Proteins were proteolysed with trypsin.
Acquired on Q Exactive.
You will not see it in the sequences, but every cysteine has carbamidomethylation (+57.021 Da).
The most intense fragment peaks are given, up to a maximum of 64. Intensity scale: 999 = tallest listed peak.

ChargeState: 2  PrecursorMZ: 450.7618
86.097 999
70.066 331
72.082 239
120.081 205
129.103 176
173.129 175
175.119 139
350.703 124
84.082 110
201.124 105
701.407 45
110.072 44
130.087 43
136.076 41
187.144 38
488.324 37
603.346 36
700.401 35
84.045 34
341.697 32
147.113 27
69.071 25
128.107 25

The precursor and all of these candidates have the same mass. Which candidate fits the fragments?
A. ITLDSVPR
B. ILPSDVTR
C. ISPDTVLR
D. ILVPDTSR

C - ISPDTVLR.

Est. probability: 95%
Fragment annotation:
  175.12 y1 +R
  488.32 y4 +TVL
  603.35 y5 +D
  700.40 y6 +P
  350.70 y6(2+)
  201.12 b2 +IS
  341.70 y6-H2O(2+)
  173.13 a2
  70.07 imm. P
  72.08 imm. V
  86.10 imm. L/I